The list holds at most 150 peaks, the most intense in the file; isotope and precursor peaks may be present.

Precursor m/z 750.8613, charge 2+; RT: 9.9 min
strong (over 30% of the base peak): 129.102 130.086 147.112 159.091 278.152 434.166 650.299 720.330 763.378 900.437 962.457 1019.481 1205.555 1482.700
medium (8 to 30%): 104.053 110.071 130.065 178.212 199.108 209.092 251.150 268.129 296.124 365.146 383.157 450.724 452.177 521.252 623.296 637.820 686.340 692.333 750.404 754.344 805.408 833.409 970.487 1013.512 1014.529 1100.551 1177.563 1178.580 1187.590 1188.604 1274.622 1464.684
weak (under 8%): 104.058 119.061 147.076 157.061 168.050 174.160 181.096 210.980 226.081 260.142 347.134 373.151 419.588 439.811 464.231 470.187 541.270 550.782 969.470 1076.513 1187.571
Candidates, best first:
  EPSSSLHLEGWMK [0.99]
Modified residues: none
Intensity explained: 68%
Cleavages seen: 12 of 12
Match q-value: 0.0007
Precursor neutral mass: 1499.708 Da
Order not shown by the fragments: none
Peak identities:
y(1)	147.11
y(2)	278.15
y(3)	464.23
y(4)	521.25
y(5)	650.30
y(6)	763.38
y(7)	900.44
y(7)^2	450.72
y(8)	1013.51
y(9)	1100.55
y(9)^2	550.78
y(10)	1187.59
y(11)	1274.62
y(11)^2	637.82
y(12)^2	686.34
y(1)-H2O	129.10
y(1)-NH3	130.09
y(2)-H2O	260.14
b(2)-H2O	209.09
b(3)-H2O	296.12
b(4)-H2O	383.16
b(5)-H2O	470.19
b(7)-H2O	720.33
b(8)-H2O	833.41
b(9)-H2O	962.46
b(10)-H2O	1019.48
b(11)-H2O	1205.56
a(2)	199.11
int LH	251.15
int EGW	373.15
immonium M	104.05
immonium H	110.07
immonium W	159.09
y(10) M+1	1188.60

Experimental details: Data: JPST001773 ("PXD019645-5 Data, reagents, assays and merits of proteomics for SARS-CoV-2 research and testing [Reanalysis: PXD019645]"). Deep-scale proteomes of cell line models used in SARS-CoV-2 research (Calu-3, Caco-2, ACE2-transfected A549, Vero E6) and proteome changes upon viral infection of Vero E6 cells, reanalysed here. The proteins had been digested by trypsin. Measured on Orbitrap Fusion Lumos.